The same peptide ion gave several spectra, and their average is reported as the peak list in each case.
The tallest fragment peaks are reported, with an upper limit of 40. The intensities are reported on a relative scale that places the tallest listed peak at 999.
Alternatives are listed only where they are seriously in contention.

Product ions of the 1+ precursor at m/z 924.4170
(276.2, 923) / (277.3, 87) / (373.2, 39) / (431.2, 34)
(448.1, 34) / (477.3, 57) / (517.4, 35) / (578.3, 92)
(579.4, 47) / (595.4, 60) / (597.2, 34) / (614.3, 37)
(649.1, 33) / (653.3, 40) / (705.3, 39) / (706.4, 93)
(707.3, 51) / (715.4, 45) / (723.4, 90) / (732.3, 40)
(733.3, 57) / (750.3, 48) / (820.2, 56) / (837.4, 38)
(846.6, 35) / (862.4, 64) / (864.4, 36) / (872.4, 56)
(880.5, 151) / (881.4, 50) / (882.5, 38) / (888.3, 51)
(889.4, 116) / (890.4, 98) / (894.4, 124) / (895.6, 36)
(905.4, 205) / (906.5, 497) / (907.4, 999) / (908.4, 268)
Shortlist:
1. SNQFGDTR (confidence 99%)
Molecular formula: C37H57N13O15; Calculated mass: 923.4097 Da; Matched intensity: 57%; Stretches of unproven order: Q3-D6, T7-R8
Ions assigned:
(276.2, 923) (y2) / (277.3, 87) (n/a) / (373.2, 39) (n/a) / (431.2, 34) (n/a)
(448.1, 34) (n/a) / (477.3, 57) (n/a) / (517.4, 35) (n/a) / (578.3, 92) (y5-NH3)
(579.4, 47) (n/a) / (595.4, 60) (n/a) / (597.2, 34) (n/a) / (614.3, 37) (n/a)
(649.1, 33) (n/a) / (653.3, 40) (n/a) / (705.3, 39) (n/a) / (706.4, 93) (y6-NH3)
(707.3, 51) (y6-NH3 M+1) / (715.4, 45) (n/a) / (723.4, 90) (y6) / (732.3, 40) (b7-H2O)
(733.3, 57) (n/a) / (750.3, 48) (n/a) / (820.2, 56) (n/a) / (837.4, 38) (y7)
(846.6, 35) (n/a) / (862.4, 64) (n/a) / (864.4, 36) (n/a) / (872.4, 56) (n/a)
(880.5, 151) (n/a) / (881.4, 50) (n/a) / (882.5, 38) (n/a) / (888.3, 51) (n/a)
(889.4, 116) (n/a) / (890.4, 98) (n/a) / (894.4, 124) (n/a) / (895.6, 36) (n/a)
(905.4, 205) (n/a) / (906.5, 497) (parent-H2O) / (907.4, 999) (parent-NH3) / (908.4, 268) (n/a)

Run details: Species of origin: Escherichia coli. Tandem mass spectra were obtained by CID. The fragment scans are low resolution (about ±0.5 m/z).